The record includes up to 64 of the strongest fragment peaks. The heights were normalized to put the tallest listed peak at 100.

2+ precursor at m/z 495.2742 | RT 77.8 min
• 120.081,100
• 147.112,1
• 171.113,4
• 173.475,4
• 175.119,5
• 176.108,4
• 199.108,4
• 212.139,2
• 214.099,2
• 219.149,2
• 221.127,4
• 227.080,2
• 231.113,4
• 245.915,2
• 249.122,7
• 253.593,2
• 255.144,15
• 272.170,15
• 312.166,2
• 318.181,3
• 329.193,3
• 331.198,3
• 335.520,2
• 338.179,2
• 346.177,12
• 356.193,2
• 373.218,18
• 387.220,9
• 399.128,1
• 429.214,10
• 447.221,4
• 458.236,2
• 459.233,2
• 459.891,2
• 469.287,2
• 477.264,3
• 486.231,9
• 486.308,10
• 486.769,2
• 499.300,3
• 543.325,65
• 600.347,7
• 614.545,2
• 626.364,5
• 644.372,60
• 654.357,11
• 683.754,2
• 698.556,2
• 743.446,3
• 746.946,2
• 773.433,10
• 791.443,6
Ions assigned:
  175.119 y1 +R
  272.170 y2 +P
  373.218 y3 +T
  486.308 y4 +L
  543.325 y5 +G
  644.372 y6 +T
  791.443 y7 +F
  199.108 b2 +(+27.99)-GL
  346.177 b3 +F
  447.221 b4 +T
  255.144 y2-NH3
  356.193 y3-NH3
  626.364 y6-H2O
  773.433 y7-H2O
  387.220 y7-H2O^2+
  429.214 b4-H2O
  486.231 b5-H2O
  171.113 a2
  318.181 a3
  486.769 parent-NH3^2+
  221.127 FT-CO internal
  231.113 FT-H2O internal
  249.122 FT internal
  120.081 imm. F
Match: (+27.99)-GLFTGLTPR (strong)
Modified residues: formylation on the N-terminus | Monoisotopic mass: 988.5342 Da | Precursor mass error: -0.3 ppm | Explained intensity: 84% | Order taken from the database: G1-L2

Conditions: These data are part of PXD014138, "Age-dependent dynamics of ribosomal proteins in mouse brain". In terms of species, the sample is from Mus musculus. The sample: strain: CD-1 IGS. Digestion was done with trypsin. Data were collected on Orbitrap Fusion.